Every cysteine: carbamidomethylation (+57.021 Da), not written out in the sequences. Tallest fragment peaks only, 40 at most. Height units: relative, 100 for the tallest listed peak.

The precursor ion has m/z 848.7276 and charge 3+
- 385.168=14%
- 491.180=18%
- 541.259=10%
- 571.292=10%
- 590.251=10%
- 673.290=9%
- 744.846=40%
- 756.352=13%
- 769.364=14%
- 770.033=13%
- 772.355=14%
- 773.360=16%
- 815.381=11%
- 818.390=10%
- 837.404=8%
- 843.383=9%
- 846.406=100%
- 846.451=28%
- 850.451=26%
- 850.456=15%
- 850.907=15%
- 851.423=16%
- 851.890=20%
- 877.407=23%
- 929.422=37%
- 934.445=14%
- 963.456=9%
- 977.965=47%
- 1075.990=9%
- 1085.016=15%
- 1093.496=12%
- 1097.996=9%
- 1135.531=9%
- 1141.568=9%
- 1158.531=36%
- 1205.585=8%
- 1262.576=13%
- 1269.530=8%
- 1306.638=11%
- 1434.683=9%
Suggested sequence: DIM(ox)DVSLGPNHVDSIDACQNLSK (prob. 90%)
Modified residues: oxidation on M3 | Formula: C104H170N30O40S2 | Precursor error: -0.9 ppm | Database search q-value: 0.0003 | Order not shown by the fragments: D1-I2, L7-D13, S14-K23
Ions assigned: 491.180: b4, 590.251: b5, 772.355: b7-H2O, 934.445: y17 2+, 977.965: y18 2+, 1075.990: y20-H2O 2+, 1085.016: y20 2+, 1135.531: y10, 1158.531: y21 2+

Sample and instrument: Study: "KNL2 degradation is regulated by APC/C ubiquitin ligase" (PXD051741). The sample was taken from Arabidopsis thaliana. Sample details: extract: IgG bead affinity purification, in-gel tryptic digest. Cleaved with trypsin. Data acquired on maXis.